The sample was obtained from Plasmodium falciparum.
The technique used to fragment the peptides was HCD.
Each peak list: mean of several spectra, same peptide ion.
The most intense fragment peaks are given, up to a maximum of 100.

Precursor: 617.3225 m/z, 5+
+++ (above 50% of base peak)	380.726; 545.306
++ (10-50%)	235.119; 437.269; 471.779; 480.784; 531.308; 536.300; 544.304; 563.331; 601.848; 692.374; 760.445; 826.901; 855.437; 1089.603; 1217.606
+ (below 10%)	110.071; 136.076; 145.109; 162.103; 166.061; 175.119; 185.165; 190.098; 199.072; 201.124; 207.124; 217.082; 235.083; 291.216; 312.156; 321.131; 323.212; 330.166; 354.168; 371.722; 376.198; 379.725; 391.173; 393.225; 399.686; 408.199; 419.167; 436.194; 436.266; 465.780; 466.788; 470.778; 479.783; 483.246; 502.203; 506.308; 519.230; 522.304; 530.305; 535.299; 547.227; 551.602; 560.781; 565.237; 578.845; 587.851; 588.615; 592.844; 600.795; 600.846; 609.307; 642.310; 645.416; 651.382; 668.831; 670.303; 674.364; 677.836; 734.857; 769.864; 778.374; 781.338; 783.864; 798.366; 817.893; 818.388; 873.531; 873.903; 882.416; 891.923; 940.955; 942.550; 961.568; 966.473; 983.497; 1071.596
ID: [iTRAQ4plex]-K[iTRAQ4plex]VEDLSELVEPSNHPHQYEGIFAR [99%]
Formula: C132[13C]6H212N36[15N]2O42
Intensity explained: 81%
Backbone bonds with an ion: 20 of 23
Labelled peaks: imm. H (110.071) | imm. Y (136.076) | cleaved tag (145.109) | y1 (175.119) | SE-H2O internal (199.072) | LS internal (201.124) | HP-CO internal (207.124) | SE internal (217.082) | HP internal (235.119) | LSE-H2O internal (312.156) | b3++ (323.212) | LSE internal (330.166) | b4-H2O++ (371.722) | y3-NH3 (376.198) | b4++ (380.726) | y3 (393.225) | PSNH internal (436.194) | b5++ (437.269) | b6-H2O++ (471.779) | b6++ (480.784) | y8-H2O++ (483.246) | y4 (506.308) | b7-H2O++ (536.300) | b7++ (545.306) | y14+++ (551.602) | y9++ (560.781) | y5 (563.331) | b8-H2O++ (592.844) | y10-NH3++ (600.795) | b8++ (601.848) | y10++ (609.307) | b3 (645.416) | b9++ (651.382) | y11-H2O++ (668.831) | PSNHPH internal (670.303) | y6-H2O (674.364) | y11++ (677.836) | y6 (692.374) | y12++ (734.857) | b4 (760.445) | y13-NH3++ (769.864) | y13++ (778.374) | y14-H2O++ (817.893) | y14-NH3++ (818.388) | y14++ (826.901) | y7 (855.437) | b5 (873.531) | y15-H2O++ (882.416) | y16++ (940.955) | b6-H2O (942.550) | y8-NH3 (966.473) | y8 (983.497) | b7-H2O (1071.596) | b7 (1089.603) | y10 (1217.606)